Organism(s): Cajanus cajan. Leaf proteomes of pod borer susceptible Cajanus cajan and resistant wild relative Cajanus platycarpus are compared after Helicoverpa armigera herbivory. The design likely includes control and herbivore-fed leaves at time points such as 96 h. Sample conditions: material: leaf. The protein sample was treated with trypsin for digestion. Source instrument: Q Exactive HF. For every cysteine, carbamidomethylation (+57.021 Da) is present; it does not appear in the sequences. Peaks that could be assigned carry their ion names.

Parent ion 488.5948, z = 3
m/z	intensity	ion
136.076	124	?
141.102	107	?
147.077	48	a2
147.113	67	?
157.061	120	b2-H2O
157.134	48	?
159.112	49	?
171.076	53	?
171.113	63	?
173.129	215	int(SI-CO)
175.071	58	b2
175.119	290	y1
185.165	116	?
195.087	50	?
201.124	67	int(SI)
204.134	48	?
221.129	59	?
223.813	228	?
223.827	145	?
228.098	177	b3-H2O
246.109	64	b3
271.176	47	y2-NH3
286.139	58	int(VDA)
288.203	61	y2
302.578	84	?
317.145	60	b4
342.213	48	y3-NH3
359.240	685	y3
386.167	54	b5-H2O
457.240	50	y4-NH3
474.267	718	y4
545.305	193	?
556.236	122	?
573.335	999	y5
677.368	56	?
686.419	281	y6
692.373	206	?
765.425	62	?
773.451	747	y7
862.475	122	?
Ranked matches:
1) SSAASTSVSIVDAIR [high, 99%]
PTMs: none
Formula: C60H106N18O24
Theoretical neutral mass: 1462.7627 Da
Error: -0.1 ppm
Cleavages seen: 10 of 14
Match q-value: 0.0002
Source protein: NADP-MDH (KK1_023087, A0A151T104)
Location: 306-320
Organism: Cajanus cajan
Measured neutral mass: 1462.763 Da